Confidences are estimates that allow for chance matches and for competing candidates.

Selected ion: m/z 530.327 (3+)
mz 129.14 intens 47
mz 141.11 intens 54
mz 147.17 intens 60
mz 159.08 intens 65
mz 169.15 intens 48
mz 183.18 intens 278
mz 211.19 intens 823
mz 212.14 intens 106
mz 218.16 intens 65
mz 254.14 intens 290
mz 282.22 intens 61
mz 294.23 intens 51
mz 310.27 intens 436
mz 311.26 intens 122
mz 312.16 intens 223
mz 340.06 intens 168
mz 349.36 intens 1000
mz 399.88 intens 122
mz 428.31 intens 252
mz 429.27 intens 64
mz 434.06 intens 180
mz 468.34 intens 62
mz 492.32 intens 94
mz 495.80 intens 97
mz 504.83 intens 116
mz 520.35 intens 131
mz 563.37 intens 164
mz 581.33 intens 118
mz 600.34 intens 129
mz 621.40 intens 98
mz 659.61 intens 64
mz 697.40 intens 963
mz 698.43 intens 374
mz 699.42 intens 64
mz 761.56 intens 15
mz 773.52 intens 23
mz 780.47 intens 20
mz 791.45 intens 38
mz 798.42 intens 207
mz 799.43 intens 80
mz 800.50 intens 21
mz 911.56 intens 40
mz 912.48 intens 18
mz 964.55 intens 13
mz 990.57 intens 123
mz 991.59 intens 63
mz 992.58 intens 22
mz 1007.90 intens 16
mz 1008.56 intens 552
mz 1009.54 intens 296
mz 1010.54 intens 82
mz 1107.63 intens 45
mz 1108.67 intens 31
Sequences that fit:
  ASIPLVPLTPATPIAK 99%
Monoisotopic mass: 1587.9600 Da
Bond coverage: 11 of 15
Protein: Immunoglobulin G-binding protein G (spg, P06654)
Protein's organism: Streptococcus sp.
Observed mass: 1587.959 Da
Residues whose order the peaks leave open: A1-S2, P4-L5, A11-T12, P13-I14
Assigned peaks:
mz 129.14 intens 47 = y1-H2O
mz 141.11 intens 54 = b2-H2O
mz 147.17 intens 60 = y1
mz 159.08 intens 65 = b2
mz 169.15 intens 48 = unassigned
mz 183.18 intens 278 = unassigned
mz 211.19 intens 823 = unassigned
mz 212.14 intens 106 = unassigned
mz 218.16 intens 65 = y2
mz 254.14 intens 290 = b3-H2O
mz 282.22 intens 61 = unassigned
mz 294.23 intens 51 = unassigned
mz 310.27 intens 436 = unassigned
mz 311.26 intens 122 = unassigned
mz 312.16 intens 223 = unassigned
mz 340.06 intens 168 = unassigned
mz 349.36 intens 1000 = y7++
mz 399.88 intens 122 = y8++
mz 428.31 intens 252 = y4
mz 429.27 intens 64 = y4 iso1
mz 434.06 intens 180 = unassigned
mz 468.34 intens 62 = unassigned
mz 492.32 intens 94 = unassigned
mz 495.80 intens 97 = b10++ or y10-H2O++
mz 504.83 intens 116 = y10++
mz 520.35 intens 131 = unassigned
mz 563.37 intens 164 = b6-H2O
mz 581.33 intens 118 = b6 or b12++
mz 600.34 intens 129 = y6
mz 621.40 intens 98 = unassigned
mz 659.61 intens 64 = y13++
mz 697.40 intens 963 = y7
mz 698.43 intens 374 = y7 iso1
mz 699.42 intens 64 = unassigned
mz 761.56 intens 15 = unassigned
mz 773.52 intens 23 = b8-H2O
mz 780.47 intens 20 = y8-H2O
mz 791.45 intens 38 = b8
mz 798.42 intens 207 = y8
mz 799.43 intens 80 = y8 iso1
mz 800.50 intens 21 = unassigned
mz 911.56 intens 40 = y9
mz 912.48 intens 18 = y9 iso1
mz 964.55 intens 13 = unassigned
mz 990.57 intens 123 = y10-H2O
mz 991.59 intens 63 = unassigned
mz 992.58 intens 22 = unassigned
mz 1007.90 intens 16 = unassigned
mz 1008.56 intens 552 = y10
mz 1009.54 intens 296 = y10 iso1
mz 1010.54 intens 82 = unassigned
mz 1107.63 intens 45 = y11
mz 1108.67 intens 31 = y11 iso1

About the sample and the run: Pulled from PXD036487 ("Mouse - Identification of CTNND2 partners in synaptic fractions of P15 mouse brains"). This one is from Mus musculus. Recorded for this sample: strain: Swiss; material: brain synaptic membrane fraction; time: postnatal day 15. Enzymatic digestion was performed using trypsin. The spectra come from Orbitrap Fusion, and fragmentation was by HCD. MS2 resolution: low (0.5 m/z tolerance).